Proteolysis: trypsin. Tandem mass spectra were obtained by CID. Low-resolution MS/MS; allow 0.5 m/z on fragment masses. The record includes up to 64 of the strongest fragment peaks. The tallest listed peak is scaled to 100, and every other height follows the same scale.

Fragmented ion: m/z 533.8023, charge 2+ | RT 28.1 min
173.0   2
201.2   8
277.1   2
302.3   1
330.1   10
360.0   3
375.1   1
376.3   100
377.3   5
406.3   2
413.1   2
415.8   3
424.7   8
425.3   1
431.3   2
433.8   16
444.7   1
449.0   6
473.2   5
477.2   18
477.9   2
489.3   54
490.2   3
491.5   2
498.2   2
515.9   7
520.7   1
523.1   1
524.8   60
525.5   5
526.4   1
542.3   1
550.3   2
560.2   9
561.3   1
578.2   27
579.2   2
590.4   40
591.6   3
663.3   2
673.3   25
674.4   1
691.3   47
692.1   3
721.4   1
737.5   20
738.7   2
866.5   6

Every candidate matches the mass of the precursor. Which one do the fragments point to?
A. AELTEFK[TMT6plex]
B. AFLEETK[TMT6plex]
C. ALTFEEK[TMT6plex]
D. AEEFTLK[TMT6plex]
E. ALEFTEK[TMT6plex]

Final answer: D, AEEFTLK[TMT6plex].

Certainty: high
Matched peaks:
376.3 → y1+ +K[TMT6plex]
489.3 → y2+ +L
590.4 → y3+ +T
737.5 → y4+ +F
866.5 → y5+ +E
433.8 → y5++
201.2 → b2+ +AE
330.1 → b3+ +E
477.2 → b4+ +F
578.2 → b5+ +T
691.3 → b6+ +L
560.2 → b5-H2O+
673.3 → b6-H2O+
550.3 → a5+
663.3 → a6+
524.8 → precursor-H2O++
377.3 → y1+ isotope
490.2 → y2+ isotope
561.3 → b5-H2O+ isotope
579.2 → b5+ isotope
591.6 → y3+ isotope
674.4 → b6-H2O+ isotope